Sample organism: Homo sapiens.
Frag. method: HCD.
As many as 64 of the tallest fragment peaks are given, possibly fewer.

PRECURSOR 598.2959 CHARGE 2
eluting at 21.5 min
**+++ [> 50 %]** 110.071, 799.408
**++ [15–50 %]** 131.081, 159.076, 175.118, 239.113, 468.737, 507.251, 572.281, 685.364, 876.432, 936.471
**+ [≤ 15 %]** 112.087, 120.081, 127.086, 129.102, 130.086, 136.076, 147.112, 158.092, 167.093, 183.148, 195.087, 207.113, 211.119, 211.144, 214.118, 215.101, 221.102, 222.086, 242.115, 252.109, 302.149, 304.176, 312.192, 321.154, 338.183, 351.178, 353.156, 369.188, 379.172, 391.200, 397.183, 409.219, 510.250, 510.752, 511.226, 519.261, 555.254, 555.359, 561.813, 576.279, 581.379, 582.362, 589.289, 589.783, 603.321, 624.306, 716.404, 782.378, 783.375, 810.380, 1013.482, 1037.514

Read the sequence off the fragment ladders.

The precursor's neutral mass is 1194.577 Da, given m/z 598.2959 and charge 2+.

y ladder, read from the C-terminal end, beginning with water plus a proton (19.018):
y1 175.118: +156.100 = R
y2 338.183: +163.065 = Y
y3 409.219: +71.036 = A
y4 572.281: +163.062 = Y
y5 685.364: +113.083 = L/I
y6 799.408: +114.044 = N
y7 936.471: +137.063 = H
y8 1037.514: +101.043 = T
From the end of the y ladder to the whole peptide (MH+): 158.07 = a mass that would fit A + S, or G + T

b series, read from the N-terminus, starting from a proton (1.007):
b2 159.076: +158.069 = a mass that would fit A + S, or G + T
b4 397.183: +238.107 = a mass that would fit H + T
b5 511.226: +114.043 = N
b6 624.306: +113.080 = L/I

Result: [158.069 Da]THNLYAYR, incomplete where a mass is shown. Each L may be isoleucine.

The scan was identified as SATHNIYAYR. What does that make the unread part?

- SA: calculated 158.069, observed 158.069
Total: 1194.578 Da calculated, 1194.577 Da from the precursor.

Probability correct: 99%
Ion assignments: 110.071: immonium H | 799.408: y6 | 175.118: y1 | 572.281: y4 | 468.737: y7++ | 685.364: y5 | 131.081: a2 | 936.471: y7 | 239.113: internal TH | 159.076: b2 | 252.109: internal HN | 519.261: y8++ | 136.076: immonium Y | 511.226: b5 | 158.092: y1-NH3 | 321.154: y2-NH3 | 1037.514: y8 | 369.188: a4 | 397.183: b4 | 221.102: internal TH-H2O | 589.289: p-H2O++ | 409.219: y3 | 624.306: b6 | 211.119: internal TH-CO | 338.183: y2 | 353.156: internal THN | 379.172: b4-H2O | 555.254: y4-NH3 | 510.752: y8-NH3++ | 112.087: immonium R-NH3 | 782.378: y6-NH3 | 242.115: b3-H2O | 510.250: y8-H2O++ | 589.783: p-NH3++